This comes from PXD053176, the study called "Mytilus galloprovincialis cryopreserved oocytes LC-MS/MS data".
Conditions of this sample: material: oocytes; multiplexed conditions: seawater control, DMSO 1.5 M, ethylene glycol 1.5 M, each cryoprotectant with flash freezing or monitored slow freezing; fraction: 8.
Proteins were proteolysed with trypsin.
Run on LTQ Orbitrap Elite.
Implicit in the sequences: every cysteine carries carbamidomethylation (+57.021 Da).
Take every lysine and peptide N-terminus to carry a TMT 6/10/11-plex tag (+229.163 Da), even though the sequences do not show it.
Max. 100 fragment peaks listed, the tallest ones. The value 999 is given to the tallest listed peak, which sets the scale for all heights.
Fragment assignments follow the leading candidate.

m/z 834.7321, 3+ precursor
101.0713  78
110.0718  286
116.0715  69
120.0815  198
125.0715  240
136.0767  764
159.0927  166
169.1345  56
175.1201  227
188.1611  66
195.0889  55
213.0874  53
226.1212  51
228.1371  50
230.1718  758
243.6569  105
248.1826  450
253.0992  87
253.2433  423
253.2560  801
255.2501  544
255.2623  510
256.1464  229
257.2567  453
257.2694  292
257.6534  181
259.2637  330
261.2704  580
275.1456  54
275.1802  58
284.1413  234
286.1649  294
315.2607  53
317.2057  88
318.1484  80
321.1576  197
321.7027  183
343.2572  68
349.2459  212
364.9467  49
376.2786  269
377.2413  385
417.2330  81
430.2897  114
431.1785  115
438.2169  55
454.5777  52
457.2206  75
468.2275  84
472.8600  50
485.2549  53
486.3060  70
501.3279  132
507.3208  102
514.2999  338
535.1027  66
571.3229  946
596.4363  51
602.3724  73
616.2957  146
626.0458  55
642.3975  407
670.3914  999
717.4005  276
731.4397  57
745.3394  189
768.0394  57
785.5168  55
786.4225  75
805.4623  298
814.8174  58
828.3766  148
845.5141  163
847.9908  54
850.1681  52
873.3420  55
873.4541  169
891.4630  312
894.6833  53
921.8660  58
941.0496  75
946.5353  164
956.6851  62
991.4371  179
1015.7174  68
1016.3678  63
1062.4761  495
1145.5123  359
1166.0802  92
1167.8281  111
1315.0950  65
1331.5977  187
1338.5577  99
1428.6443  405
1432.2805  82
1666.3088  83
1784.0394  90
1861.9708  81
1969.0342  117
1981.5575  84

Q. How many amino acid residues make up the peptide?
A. 17 residues in total.

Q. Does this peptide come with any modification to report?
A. Yes, record oxidation on M9 and oxidation on M12.

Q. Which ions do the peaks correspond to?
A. immonium H at 110.0718; immonium F at 120.0815; immonium Y at 136.0767; immonium W at 159.0927; y1 at 175.1201; tag ion at 230.1718; b2++ at 257.6534; b3++ at 286.1649; y2-NH3 at 321.1576; a1 at 349.2459; b1 at 377.2413; b5++ at 417.2330; int(PWM[+15.9949]) at 431.1785; int(HGVY) at 457.2206; y3-NH3 at 468.2275; y3 at 485.2549; a2 at 486.3060; b2 at 514.2999; b3 at 571.3229; y4 at 616.2957; a4 at 642.3975; b4 at 670.3914; y5 at 745.3394; y6-CH4SO at 828.3766; b6 at 946.5353; y7-CH4SO at 991.4371; y8-CH4SO at 1062.4761

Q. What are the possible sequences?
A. FHGVYLPWM[+15.9949]AYM[+15.9949]EMFYR [0.98]

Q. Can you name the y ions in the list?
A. y1, y3, y4 and y5.